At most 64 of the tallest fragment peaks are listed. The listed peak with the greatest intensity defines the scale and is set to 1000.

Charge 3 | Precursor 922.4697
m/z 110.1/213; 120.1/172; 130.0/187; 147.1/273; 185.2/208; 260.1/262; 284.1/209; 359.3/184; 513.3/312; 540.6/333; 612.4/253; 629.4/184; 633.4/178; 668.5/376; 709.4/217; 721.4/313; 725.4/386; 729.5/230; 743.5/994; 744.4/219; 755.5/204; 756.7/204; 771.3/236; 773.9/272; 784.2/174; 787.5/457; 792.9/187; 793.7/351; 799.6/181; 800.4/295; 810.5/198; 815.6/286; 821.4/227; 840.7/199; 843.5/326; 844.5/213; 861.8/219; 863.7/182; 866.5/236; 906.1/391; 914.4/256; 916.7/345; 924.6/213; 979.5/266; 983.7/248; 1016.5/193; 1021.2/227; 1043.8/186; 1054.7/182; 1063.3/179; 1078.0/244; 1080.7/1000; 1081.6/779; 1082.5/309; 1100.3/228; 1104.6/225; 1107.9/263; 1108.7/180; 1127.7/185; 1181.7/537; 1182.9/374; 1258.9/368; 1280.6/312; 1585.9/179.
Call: PGETQVISYEMLHVTPPMSPPDVLK (secure, 99%)
Calculated mass: 2764.3816 Da
Mass error: +2.1 ppm
Cleavages seen: 15 of 24
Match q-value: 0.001
Protein match: Sulfide:quinone oxidoreductase, mitochondrial (SQOR, Q9Y6N5)
Location: 281-305
Protein's organism: Homo sapiens
Precursor neutral mass: 2764.387 Da
Assigned peaks:
- imm. H, 110.1
- y1, 147.1
- y2, 260.1
- b3, 284.1
- y3, 359.3
- b5, 513.3
- b6, 612.4
- y6, 668.5
- y13++, 709.4
- b7, 725.4
- b13++, 743.5
- y7, 755.5
- b14-H2O++, 784.2
- b14++, 792.9
- b15++, 843.5
- p-H2O+++, 916.7
- y9, 983.7
- y18++, 1021.2
- y19++, 1078.0
- y10, 1080.7
- y10 isotope, 1081.6
- b10, 1104.6
- y11, 1181.7
- y11 isotope, 1182.9

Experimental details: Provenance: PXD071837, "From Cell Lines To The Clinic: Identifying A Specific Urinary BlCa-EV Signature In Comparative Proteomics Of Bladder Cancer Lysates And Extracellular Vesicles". The sample was taken from Homo sapiens. The proteins underwent trypsin digestion. Instrument: Orbitrap Eclipse (fragmentation by HCD). Fragments were measured at unit resolution, so match them within 0.5 m/z.